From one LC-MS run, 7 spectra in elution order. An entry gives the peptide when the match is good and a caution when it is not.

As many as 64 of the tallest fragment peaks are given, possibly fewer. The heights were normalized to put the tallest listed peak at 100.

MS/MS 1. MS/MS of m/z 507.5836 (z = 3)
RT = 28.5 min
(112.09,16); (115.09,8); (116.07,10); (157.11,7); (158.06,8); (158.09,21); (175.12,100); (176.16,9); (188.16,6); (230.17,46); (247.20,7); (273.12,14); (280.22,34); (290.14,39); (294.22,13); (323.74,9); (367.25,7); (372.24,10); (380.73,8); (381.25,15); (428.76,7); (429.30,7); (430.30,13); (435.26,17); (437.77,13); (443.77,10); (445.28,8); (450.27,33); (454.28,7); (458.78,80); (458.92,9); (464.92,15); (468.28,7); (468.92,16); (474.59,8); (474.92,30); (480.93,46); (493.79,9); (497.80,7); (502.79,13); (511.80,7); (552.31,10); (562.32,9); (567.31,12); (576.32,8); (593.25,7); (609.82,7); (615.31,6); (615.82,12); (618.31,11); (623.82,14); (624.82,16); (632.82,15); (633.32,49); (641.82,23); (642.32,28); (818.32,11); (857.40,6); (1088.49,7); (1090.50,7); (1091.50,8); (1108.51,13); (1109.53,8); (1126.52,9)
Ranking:
#1 (tmt)-K(tmt)SSS(ph)SSEDR, 35%
#2 (tmt)-K(tmt)SS(ph)SSSEDR, 30%
#3 (tmt)-K(tmt)S(ph)SSSSEDR, 15%
#4 (tmt)-K(tmt)SSSSS(ph)EDR, 15%
The fragments leave the site open.
Fragment annotation under the best match:
(112.09,16) (immonium R-NH3); (115.09,8) (unassigned); (116.07,10) (unassigned); (157.11,7) (y1-H2O); (158.06,8) (unassigned); (158.09,21) (y1-NH3); (175.12,100) (y1); (176.16,9) (unassigned); (188.16,6) (unassigned); (230.17,46) (tag ion); (247.20,7) (unassigned); (273.12,14) (y2-NH3); (280.22,34) (unassigned); (290.14,39) (y2); (294.22,13) (b1 2+); (323.74,9) (unassigned); (367.25,7) (unassigned); (372.24,10) (b3-H2O 2+); (380.73,8) (unassigned); (381.25,15) (b3 2+); (428.76,7) (unassigned); (429.30,7) (unassigned); (430.30,13) (unassigned); (435.26,17) (unassigned); (437.77,13) (unassigned); (443.77,10) (unassigned); (445.28,8) (unassigned); (450.27,33) (unassigned); (454.28,7) (unassigned); (458.78,80) (unassigned); (458.92,9) (unassigned); (464.92,15) (unassigned); (468.28,7) (unassigned); (468.92,16) (unassigned); (474.59,8) (unassigned); (474.92,30) (prec-H3PO4 3+); (480.93,46) (unassigned); (493.79,9) (unassigned); (497.80,7) (unassigned); (502.79,13) (b6-H3PO4 2+); (511.80,7) (unassigned); (552.31,10) (unassigned); (562.32,9) (unassigned); (567.31,12) (b7-H3PO4 2+); (576.32,8) (unassigned); (593.25,7) (y5); (609.82,7) (unassigned); (615.31,6) (unassigned); (615.82,12) (unassigned); (618.31,11) (unassigned); (623.82,14) (unassigned); (624.82,16) (unassigned); (632.82,15) (unassigned); (633.32,49) (unassigned); (641.82,23) (unassigned); (642.32,28) (unassigned); (818.32,11) (unassigned); (857.40,6) (unassigned); (1088.49,7) (unassigned); (1090.50,7) (unassigned); (1091.50,8) (unassigned); (1108.51,13) (unassigned); (1109.53,8) (unassigned); (1126.52,9) (unassigned)

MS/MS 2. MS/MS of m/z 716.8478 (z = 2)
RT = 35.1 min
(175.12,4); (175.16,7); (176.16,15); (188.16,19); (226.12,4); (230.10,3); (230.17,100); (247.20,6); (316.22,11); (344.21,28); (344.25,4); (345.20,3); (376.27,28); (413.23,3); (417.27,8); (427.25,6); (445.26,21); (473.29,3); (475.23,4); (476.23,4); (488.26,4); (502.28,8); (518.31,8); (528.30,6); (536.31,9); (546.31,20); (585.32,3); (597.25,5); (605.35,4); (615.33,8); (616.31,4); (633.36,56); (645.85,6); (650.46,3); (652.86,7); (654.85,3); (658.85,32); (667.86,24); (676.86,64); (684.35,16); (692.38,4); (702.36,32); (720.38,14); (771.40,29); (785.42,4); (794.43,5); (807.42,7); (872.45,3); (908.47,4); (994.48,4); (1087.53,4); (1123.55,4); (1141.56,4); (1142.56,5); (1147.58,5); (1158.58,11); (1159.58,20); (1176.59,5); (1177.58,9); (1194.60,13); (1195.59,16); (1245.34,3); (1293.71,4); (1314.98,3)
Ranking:
#1 (tmt)-NTTS(ph)SPC(cam)K(tmt), 30%
#2 (tmt)-NTT(ph)SSPC(cam)K(tmt), 25%
#3 (tmt)-NTTSS(ph)PC(cam)K(tmt), 25%
#4 (tmt)-NT(ph)TSSPC(cam)K(tmt), 20%
The fragments leave the site open.
Fragment annotation under the best match:
(175.12,4) (unassigned); (175.16,7) (unassigned); (176.16,15) (unassigned); (188.16,19) (unassigned); (226.12,4) (unassigned); (230.10,3) (unassigned); (230.17,100) (tag ion); (247.20,6) (unassigned); (316.22,11) (a1); (344.21,28) (b1); (344.25,4) (unassigned); (345.20,3) (unassigned); (376.27,28) (y1); (413.23,3) (unassigned); (417.27,8) (a2); (427.25,6) (b2-H2O); (445.26,21) (b2); (473.29,3) (unassigned); (475.23,4) (unassigned); (476.23,4) (unassigned); (488.26,4) (unassigned); (502.28,8) (unassigned); (518.31,8) (a3); (528.30,6) (b3-H2O); (536.31,9) (y2); (546.31,20) (b3); (585.32,3) (unassigned); (597.25,5) (unassigned); (605.35,4) (unassigned); (615.33,8) (b4-H3PO4); (616.31,4) (unassigned); (633.36,56) (y3); (645.85,6) (unassigned); (650.46,3) (unassigned); (652.86,7) (unassigned); (654.85,3) (unassigned); (658.85,32) (unassigned); (667.86,24) (prec-H3PO4 2+); (676.86,64) (unassigned); (684.35,16) (unassigned); (692.38,4) (unassigned); (702.36,32) (b5-H3PO4); (720.38,14) (unassigned); (771.40,29) (unassigned); (785.42,4) (unassigned); (794.43,5) (unassigned); (807.42,7) (unassigned); (872.45,3) (unassigned); (908.47,4) (unassigned); (994.48,4) (unassigned); (1087.53,4) (unassigned); (1123.55,4) (unassigned); (1141.56,4) (unassigned); (1142.56,5) (unassigned); (1147.58,5) (unassigned); (1158.58,11) (unassigned); (1159.58,20) (unassigned); (1176.59,5) (unassigned); (1177.58,9) (unassigned); (1194.60,13) (unassigned); (1195.59,16) (unassigned); (1245.34,3) (unassigned); (1293.71,4) (unassigned); (1314.98,3) (unassigned)

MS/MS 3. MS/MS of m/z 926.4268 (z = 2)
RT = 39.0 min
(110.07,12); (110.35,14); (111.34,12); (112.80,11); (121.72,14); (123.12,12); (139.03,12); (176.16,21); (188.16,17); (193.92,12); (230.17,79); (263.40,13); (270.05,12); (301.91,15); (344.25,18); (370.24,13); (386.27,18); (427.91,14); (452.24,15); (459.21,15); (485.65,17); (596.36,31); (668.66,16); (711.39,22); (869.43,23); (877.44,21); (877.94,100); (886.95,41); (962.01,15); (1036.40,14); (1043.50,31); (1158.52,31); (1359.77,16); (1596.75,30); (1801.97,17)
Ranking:
#1 (tmt)-RS(ph)NEETDDYGK(tmt), 45%
#2 (tmt)-RSNEET(ph)DDYGK(tmt), 40%
The fragments leave the site open.
Fragment annotation under the best match:
(110.07,12) (unassigned); (110.35,14) (unassigned); (111.34,12) (unassigned); (112.80,11) (unassigned); (121.72,14) (unassigned); (123.12,12) (unassigned); (139.03,12) (unassigned); (176.16,21) (unassigned); (188.16,17) (unassigned); (193.92,12) (unassigned); (230.17,79) (tag ion); (263.40,13) (unassigned); (270.05,12) (unassigned); (301.91,15) (unassigned); (344.25,18) (unassigned); (370.24,13) (unassigned); (386.27,18) (b1); (427.91,14) (unassigned); (452.24,15) (unassigned); (459.21,15) (unassigned); (485.65,17) (unassigned); (596.36,31) (y3); (668.66,16) (unassigned); (711.39,22) (y4); (869.43,23) (unassigned); (877.44,21) (prec-H3PO4 2+); (877.94,100) (unassigned); (886.95,41) (unassigned); (962.01,15) (unassigned); (1036.40,14) (unassigned); (1043.50,31) (b7-H3PO4); (1158.52,31) (b8-H3PO4); (1359.77,16) (unassigned); (1596.75,30) (unassigned); (1801.97,17) (unassigned)

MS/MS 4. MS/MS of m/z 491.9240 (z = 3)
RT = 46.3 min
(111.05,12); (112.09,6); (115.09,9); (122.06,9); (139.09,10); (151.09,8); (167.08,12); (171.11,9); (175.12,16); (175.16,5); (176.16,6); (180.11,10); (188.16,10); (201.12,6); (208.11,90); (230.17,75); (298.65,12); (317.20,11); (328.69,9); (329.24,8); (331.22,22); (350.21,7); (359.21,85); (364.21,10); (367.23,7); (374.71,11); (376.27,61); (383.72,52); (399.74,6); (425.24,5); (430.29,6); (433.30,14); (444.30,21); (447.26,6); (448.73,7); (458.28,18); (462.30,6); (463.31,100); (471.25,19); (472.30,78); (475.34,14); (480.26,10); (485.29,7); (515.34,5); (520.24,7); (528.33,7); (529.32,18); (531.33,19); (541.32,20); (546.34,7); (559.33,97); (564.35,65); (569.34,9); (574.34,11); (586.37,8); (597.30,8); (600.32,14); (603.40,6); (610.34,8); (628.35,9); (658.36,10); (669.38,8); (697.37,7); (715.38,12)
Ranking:
#1 (tmt)-EISSS(ph)PTSK(tmt), 85%
#2 (tmt)-EISS(ph)SPTSK(tmt), 10%
The fragments leave the site open.
Fragment annotation under the best match:
(111.05,12) (unassigned); (112.09,6) (unassigned); (115.09,9) (unassigned); (122.06,9) (unassigned); (139.09,10) (unassigned); (151.09,8) (unassigned); (167.08,12) (unassigned); (171.11,9) (unassigned); (175.12,16) (unassigned); (175.16,5) (unassigned); (176.16,6) (unassigned); (180.11,10) (unassigned); (188.16,10) (unassigned); (201.12,6) (int(IS)); (208.11,90) (unassigned); (230.17,75) (tag ion); (298.65,12) (unassigned); (317.20,11) (unassigned); (328.69,9) (unassigned); (329.24,8) (unassigned); (331.22,22) (a1); (350.21,7) (unassigned); (359.21,85) (b1); (364.21,10) (unassigned); (367.23,7) (unassigned); (374.71,11) (unassigned); (376.27,61) (y1); (383.72,52) (unassigned); (399.74,6) (unassigned); (425.24,5) (unassigned); (430.29,6) (unassigned); (433.30,14) (unassigned); (444.30,21) (a2); (447.26,6) (unassigned); (448.73,7) (unassigned); (458.28,18) (unassigned); (462.30,6) (unassigned); (463.31,100) (y2); (471.25,19) (unassigned); (472.30,78) (b2); (475.34,14) (unassigned); (480.26,10) (unassigned); (485.29,7) (unassigned); (515.34,5) (unassigned); (520.24,7) (unassigned); (528.33,7) (unassigned); (529.32,18) (unassigned); (531.33,19) (a3); (541.32,20) (b3-H2O); (546.34,7) (y3-H2O); (559.33,97) (b3); (564.35,65) (y3); (569.34,9) (unassigned); (574.34,11) (unassigned); (586.37,8) (unassigned); (597.30,8) (unassigned); (600.32,14) (unassigned); (603.40,6) (unassigned); (610.34,8) (unassigned); (628.35,9) (b4-H2O); (658.36,10) (unassigned); (669.38,8) (unassigned); (697.37,7) (unassigned); (715.38,12) (b5-H3PO4)

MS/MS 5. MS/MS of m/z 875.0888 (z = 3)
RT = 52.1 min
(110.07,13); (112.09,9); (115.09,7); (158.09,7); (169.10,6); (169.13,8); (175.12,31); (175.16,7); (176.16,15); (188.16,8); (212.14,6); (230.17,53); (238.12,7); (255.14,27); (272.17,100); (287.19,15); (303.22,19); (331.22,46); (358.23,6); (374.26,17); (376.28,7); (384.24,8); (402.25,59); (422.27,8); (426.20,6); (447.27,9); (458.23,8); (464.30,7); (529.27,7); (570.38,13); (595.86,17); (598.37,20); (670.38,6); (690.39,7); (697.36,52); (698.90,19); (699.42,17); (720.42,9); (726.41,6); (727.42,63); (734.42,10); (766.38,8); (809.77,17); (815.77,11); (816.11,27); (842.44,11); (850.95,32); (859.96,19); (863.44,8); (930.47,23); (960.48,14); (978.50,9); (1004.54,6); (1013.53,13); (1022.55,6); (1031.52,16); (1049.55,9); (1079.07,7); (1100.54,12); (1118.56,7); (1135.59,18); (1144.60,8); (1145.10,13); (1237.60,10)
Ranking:
#1 (tmt)-TAPVEPPLRHS(ph)APPS(ph)PAAGEPR, 99%
Fragment annotation:
(110.07,13) (immonium H); (112.09,9) (immonium R-NH3); (115.09,7) (unassigned); (158.09,7) (y1-NH3); (169.10,6) (int(AP)); (169.13,8) (unassigned); (175.12,31) (y1); (175.16,7) (unassigned); (176.16,15) (unassigned); (188.16,8) (unassigned); (212.14,6) (unassigned); (230.17,53) (tag ion); (238.12,7) (unassigned); (255.14,27) (y2-NH3); (272.17,100) (y2); (287.19,15) (unassigned); (303.22,19) (a1); (331.22,46) (b1); (358.23,6) (unassigned); (374.26,17) (a2); (376.28,7) (unassigned); (384.24,8) (b2-H2O); (402.25,59) (b2); (422.27,8) (unassigned); (426.20,6) (int(PAAGE)); (447.27,9) (unassigned); (458.23,8) (y4); (464.30,7) (int(PPLR)); (529.27,7) (y5); (570.38,13) (a4); (595.86,17) (b9 2+); (598.37,20) (b4); (670.38,6) (unassigned); (690.39,7) (unassigned); (697.36,52) (y7); (698.90,19) (b11-H3PO4 2+); (699.42,17) (a5); (720.42,9) (unassigned); (726.41,6) (unassigned); (727.42,63) (b5); (734.42,10) (b12-H3PO4 2+); (766.38,8) (y8-H3PO4); (809.77,17) (unassigned); (815.77,11) (unassigned); (816.11,27) (unassigned); (842.44,11) (unassigned); (850.95,32) (unassigned); (859.96,19) (unassigned); (863.44,8) (y9-H3PO4); (930.47,23) (unassigned); (960.48,14) (y10-H3PO4); (978.50,9) (unassigned); (1004.54,6) (unassigned); (1013.53,13) (unassigned); (1022.55,6) (unassigned); (1031.52,16) (y11-H3PO4); (1049.55,9) (unassigned); (1079.07,7) (unassigned); (1100.54,12) (unassigned); (1118.56,7) (unassigned); (1135.59,18) (unassigned); (1144.60,8) (unassigned); (1145.10,13) (unassigned); (1237.60,10) (unassigned)

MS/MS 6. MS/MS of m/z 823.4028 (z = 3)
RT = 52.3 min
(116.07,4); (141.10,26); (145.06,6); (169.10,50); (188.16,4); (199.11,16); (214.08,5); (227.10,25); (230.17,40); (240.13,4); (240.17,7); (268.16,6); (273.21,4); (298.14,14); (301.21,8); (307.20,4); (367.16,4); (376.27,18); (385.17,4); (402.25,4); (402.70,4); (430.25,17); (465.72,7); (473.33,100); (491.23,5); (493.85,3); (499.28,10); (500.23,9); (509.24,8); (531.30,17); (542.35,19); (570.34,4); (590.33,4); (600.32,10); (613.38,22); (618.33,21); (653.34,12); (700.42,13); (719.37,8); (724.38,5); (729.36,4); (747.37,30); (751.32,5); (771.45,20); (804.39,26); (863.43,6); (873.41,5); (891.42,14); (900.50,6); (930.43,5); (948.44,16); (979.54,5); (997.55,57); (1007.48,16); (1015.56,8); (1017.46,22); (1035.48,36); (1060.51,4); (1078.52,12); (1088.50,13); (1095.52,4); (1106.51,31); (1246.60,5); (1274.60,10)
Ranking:
#1 (tmt)-AETSEGSGSAPAVPEASAS(ph)PK(tmt), 99%
Fragment annotation:
(116.07,4) (unassigned); (141.10,26) (int(AP-CO)); (145.06,6) (int(GS)); (169.10,50) (int(AP)); (188.16,4) (unassigned); (199.11,16) (int(PE-CO)); (214.08,5) (unassigned); (227.10,25) (int(PE)); (230.17,40) (tag ion); (240.13,4) (int(APA)); (240.17,7) (unassigned); (268.16,6) (int(PAV)); (273.21,4) (a1); (298.14,14) (int(PEA)); (301.21,8) (b1); (307.20,4) (y4-H3PO4 2+); (367.16,4) (unassigned); (376.27,18) (y1); (385.17,4) (int(PEAS)); (402.25,4) (a2); (402.70,4) (unassigned); (430.25,17) (b2); (465.72,7) (unassigned); (473.33,100) (y2); (491.23,5) (y7-NH3 2+); (493.85,3) (unassigned); (499.28,10) (y8-H3PO4 2+); (500.23,9) (unassigned); (509.24,8) (unassigned); (531.30,17) (b3); (542.35,19) (y3-H3PO4); (570.34,4) (unassigned); (590.33,4) (a4); (600.32,10) (b4-H2O); (613.38,22) (y4-H3PO4); (618.33,21) (b4); (653.34,12) (unassigned); (700.42,13) (y5-H3PO4); (719.37,8) (a5); (724.38,5) (unassigned); (729.36,4) (b5-H2O); (747.37,30) (b5); (751.32,5) (unassigned); (771.45,20) (y6-H3PO4); (804.39,26) (b6); (863.43,6) (a7); (873.41,5) (b7-H2O); (891.42,14) (b7); (900.50,6) (y7-H3PO4); (930.43,5) (b8-H2O); (948.44,16) (b8); (979.54,5) (unassigned); (997.55,57) (y8-H3PO4); (1007.48,16) (a9); (1015.56,8) (unassigned); (1017.46,22) (b9-H2O); (1035.48,36) (b9); (1060.51,4) (unassigned); (1078.52,12) (a10); (1088.50,13) (b10-H2O); (1095.52,4) (y8); (1106.51,31) (b10); (1246.60,5) (a12); (1274.60,10) (b12)

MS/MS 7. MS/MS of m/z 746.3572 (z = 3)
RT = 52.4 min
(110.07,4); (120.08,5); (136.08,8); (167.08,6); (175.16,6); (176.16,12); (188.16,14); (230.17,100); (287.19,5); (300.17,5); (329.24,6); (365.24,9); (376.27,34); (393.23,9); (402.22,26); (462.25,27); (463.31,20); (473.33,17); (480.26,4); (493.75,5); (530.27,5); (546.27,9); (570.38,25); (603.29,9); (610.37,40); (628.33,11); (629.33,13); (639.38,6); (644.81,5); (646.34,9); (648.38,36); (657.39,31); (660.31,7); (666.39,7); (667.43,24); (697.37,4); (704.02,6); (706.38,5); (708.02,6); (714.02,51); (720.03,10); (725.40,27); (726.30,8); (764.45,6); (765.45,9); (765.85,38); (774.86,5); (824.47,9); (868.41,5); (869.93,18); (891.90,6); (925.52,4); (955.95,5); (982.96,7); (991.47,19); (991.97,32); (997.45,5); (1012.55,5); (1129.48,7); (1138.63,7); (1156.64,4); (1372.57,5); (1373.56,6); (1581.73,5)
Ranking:
#1 (tmt)-GNGS(ph)GGSRENSTVDFSK(tmt), 70%
#2 (tmt)-GNGSGGS(ph)RENSTVDFSK(tmt), 25%
The fragments leave the site open.
Fragment annotation under the best match:
(110.07,4) (unassigned); (120.08,5) (immonium F); (136.08,8) (unassigned); (167.08,6) (unassigned); (175.16,6) (unassigned); (176.16,12) (unassigned); (188.16,14) (unassigned); (230.17,100) (tag ion); (287.19,5) (b1); (300.17,5) (unassigned); (329.24,6) (unassigned); (365.24,9) (unassigned); (376.27,34) (y1); (393.23,9) (unassigned); (402.22,26) (unassigned); (462.25,27) (unassigned); (463.31,20) (y2); (473.33,17) (unassigned); (480.26,4) (unassigned); (493.75,5) (unassigned); (530.27,5) (unassigned); (546.27,9) (unassigned); (570.38,25) (unassigned); (603.29,9) (unassigned); (610.37,40) (y3); (628.33,11) (unassigned); (629.33,13) (unassigned); (639.38,6) (unassigned); (644.81,5) (unassigned); (646.34,9) (unassigned); (648.38,36) (unassigned); (657.39,31) (unassigned); (660.31,7) (unassigned); (666.39,7) (unassigned); (667.43,24) (unassigned); (697.37,4) (unassigned); (704.02,6) (unassigned); (706.38,5) (unassigned); (708.02,6) (unassigned); (714.02,51) (unassigned); (720.03,10) (unassigned); (725.40,27) (y4); (726.30,8) (unassigned); (764.45,6) (unassigned); (765.45,9) (unassigned); (765.85,38) (unassigned); (774.86,5) (unassigned); (824.47,9) (y5); (868.41,5) (unassigned); (869.93,18) (y15-H3PO4 2+); (891.90,6) (unassigned); (925.52,4) (y6); (955.95,5) (unassigned); (982.96,7) (unassigned); (991.47,19) (unassigned); (991.97,32) (unassigned); (997.45,5) (unassigned); (1012.55,5) (y7); (1129.48,7) (unassigned); (1138.63,7) (unassigned); (1156.64,4) (unassigned); (1372.57,5) (unassigned); (1373.56,6) (unassigned); (1581.73,5) (unassigned)

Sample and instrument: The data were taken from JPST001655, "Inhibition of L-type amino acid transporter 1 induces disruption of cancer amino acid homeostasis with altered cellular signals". This one is from Homo sapiens. Phosphoproteomics of three human biliary tract cancer cell lines treated briefly with the LAT1 inhibitor JPH203 versus untreated controls. Cells were treated for 15 or 30 minutes to find immediate phosphorylation signaling changes. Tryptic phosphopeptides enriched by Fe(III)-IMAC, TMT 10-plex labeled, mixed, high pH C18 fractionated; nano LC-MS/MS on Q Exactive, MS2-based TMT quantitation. Sample conditions: material: biliary tract cancer cells; strain: KKU-055; time: 30 min; extract: Fe(III)-IMAC phosphopeptide enrichment. Digestion enzyme: trypsin. The measurements were made on Q Exactive.